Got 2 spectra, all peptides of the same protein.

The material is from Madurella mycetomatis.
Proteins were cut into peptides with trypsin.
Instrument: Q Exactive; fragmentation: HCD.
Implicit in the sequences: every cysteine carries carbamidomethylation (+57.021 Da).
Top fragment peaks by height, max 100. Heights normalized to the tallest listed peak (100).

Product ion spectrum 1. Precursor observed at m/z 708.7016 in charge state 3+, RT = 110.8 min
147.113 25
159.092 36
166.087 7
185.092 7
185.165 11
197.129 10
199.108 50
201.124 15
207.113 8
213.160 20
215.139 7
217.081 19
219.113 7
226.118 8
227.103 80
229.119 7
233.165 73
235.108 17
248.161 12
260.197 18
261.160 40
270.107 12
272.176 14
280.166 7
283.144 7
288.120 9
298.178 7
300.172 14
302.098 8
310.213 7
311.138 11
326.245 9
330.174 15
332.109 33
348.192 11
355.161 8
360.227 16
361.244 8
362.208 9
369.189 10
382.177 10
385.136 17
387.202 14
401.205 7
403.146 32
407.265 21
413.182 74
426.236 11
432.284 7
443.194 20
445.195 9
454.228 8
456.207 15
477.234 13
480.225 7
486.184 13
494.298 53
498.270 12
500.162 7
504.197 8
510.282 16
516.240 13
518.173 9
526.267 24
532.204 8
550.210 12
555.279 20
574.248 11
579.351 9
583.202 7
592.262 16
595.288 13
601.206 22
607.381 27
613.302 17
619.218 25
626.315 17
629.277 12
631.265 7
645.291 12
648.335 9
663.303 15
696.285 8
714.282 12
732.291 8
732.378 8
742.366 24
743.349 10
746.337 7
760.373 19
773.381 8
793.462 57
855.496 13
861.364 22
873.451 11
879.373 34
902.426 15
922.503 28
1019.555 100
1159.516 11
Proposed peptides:
#1 FITDDATDLIPEWLSFIK | confident
Fragment ions: 1019.56 -> y8, 413.18 -> PEW internal, 233.17 -> a2, 793.46 -> y6, 494.30 -> y4, 261.16 -> b2, 159.09 -> imm(W), 879.37 -> b8, 332.11 -> TDD internal, 403.15 -> TDDA internal, 922.50 -> y7, 607.38 -> y5, 147.11 -> y1, 526.27 -> IPEW internal, 861.36 -> b8-H2O, 407.27 -> y3, 260.20 -> y2, 613.30 -> PEWLS internal, 592.26 -> b5, 510.28 -> y8^2, 663.30 -> b6, 387.20 -> WLS internal, 477.23 -> b4, 270.11 -> DAT-H2O internal, 645.29 -> b6-H2O, 348.19 -> LSF internal, 574.25 -> b5-H2O, 369.19 -> WLS-H2O internal, 445.20 -> ITDD internal, 362.21 -> b3, 288.12 -> DAT internal, 302.10 -> DDA internal, 746.34 -> b7-H2O, 401.21 -> ATDL internal

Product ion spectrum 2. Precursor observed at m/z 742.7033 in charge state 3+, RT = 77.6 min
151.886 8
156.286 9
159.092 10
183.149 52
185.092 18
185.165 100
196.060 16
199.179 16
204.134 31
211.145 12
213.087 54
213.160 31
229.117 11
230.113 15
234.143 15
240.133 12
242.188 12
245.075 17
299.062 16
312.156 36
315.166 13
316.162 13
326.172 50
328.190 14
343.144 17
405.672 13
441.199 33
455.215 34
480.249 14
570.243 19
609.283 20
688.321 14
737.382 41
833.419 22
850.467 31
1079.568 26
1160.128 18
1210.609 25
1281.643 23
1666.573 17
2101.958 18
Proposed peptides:
#1 LVDPIDEYAMTQLKEFEGK | confident
Fragment ions: 185.17 -> a2, 326.17 -> DPI internal, 737.38 -> y6, 312.16 -> VDP internal, 455.22 -> PIDE internal, 441.20 -> DPID internal, 204.13 -> y2, 850.47 -> y7, 213.16 -> b2, 1079.57 -> y9, 1210.61 -> y10, 1281.64 -> y11, 609.28 -> y5, 480.25 -> y4, 328.19 -> b3, 315.17 -> y3-H2O

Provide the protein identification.
Heat shock protein 90 (MMYC01_207924, A0A175VT02).

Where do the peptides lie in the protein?
FITDDATDLIPEWLSFIK (343-360), LVDPIDEYAMTQLKEFEGK (495-513).

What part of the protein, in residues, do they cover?
Of 703 residues, they cover 37 (5%).